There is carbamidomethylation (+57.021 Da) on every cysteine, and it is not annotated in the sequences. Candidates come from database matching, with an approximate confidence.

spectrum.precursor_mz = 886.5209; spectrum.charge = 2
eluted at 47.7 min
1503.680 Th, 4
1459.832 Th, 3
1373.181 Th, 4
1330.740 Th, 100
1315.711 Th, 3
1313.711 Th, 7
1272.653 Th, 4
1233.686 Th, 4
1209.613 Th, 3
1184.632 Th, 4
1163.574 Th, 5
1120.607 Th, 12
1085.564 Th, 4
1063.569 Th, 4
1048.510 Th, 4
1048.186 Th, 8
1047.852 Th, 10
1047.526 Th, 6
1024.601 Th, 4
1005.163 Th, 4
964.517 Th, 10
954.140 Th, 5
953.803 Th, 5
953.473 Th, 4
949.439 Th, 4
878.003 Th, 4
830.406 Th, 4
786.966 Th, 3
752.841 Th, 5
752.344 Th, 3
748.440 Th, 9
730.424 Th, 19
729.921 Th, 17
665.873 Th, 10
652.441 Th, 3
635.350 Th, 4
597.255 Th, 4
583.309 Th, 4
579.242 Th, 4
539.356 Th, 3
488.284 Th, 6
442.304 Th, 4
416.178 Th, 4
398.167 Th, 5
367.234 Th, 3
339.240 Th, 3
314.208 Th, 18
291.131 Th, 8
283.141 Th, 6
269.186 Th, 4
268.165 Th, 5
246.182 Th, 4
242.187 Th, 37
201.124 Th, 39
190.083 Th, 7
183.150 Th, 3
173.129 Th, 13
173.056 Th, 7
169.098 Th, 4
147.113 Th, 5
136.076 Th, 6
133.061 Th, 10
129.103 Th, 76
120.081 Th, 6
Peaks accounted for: y1 +K 147.113, y2 +V 246.182, y4 +NQ 488.284, y5 +F 635.350, y6 +L 748.440, y8 +TD 964.517, y10 +GV 1120.607, y11 +L 1233.686, y12 +P 1330.740, y12²⁺ 665.873, y13²⁺ +K 729.921, b2 +SL 201.124, b3 +L 314.208, b4 +K 442.304, b5 +P 539.356, b6 +L 652.441, b10 1024.601, y1-H2O 129.103, y12-NH3 1313.711, a2 173.129, precursor-NH3²⁺ 878.003, int LK 242.187, int PLG 268.165, int LKP 339.240, int PLGV 367.234, int PLGVTD 583.309, F immonium 120.081, y13²⁺ M+1 730.424
Shortlist: {"SLLKPLGVTDLFNQVK": "99%"}
Error: +1.6 ppm; Bonds covered: 11 of 15; Observed mass: 1771.027 Da

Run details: Material from Homo sapiens was analysed. Fragmentation technique: HCD.